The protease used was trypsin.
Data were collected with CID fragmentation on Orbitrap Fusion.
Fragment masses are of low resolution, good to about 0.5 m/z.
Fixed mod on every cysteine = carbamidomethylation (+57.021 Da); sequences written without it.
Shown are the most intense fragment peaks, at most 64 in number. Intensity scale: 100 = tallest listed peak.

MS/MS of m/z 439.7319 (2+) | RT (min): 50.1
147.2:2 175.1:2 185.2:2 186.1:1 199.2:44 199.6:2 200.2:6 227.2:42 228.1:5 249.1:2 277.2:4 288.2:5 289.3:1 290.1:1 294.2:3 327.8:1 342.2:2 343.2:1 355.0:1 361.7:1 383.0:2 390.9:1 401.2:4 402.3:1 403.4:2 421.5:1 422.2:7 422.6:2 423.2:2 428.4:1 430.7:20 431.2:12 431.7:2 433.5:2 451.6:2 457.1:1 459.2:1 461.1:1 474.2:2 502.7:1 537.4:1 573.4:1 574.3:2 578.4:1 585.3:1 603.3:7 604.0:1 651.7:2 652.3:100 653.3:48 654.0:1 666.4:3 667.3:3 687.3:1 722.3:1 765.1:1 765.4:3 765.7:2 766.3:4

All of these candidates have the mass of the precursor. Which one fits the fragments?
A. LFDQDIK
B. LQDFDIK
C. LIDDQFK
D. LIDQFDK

Option C, LIDDQFK.

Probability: 99%
Identified fragments:
294.2  y2
422.2  y3
652.3  y5
765.4  y6
227.2  b2
277.2  y2-NH3
199.2  a2
430.7  precursor-H2O++
653.3  y5 iso1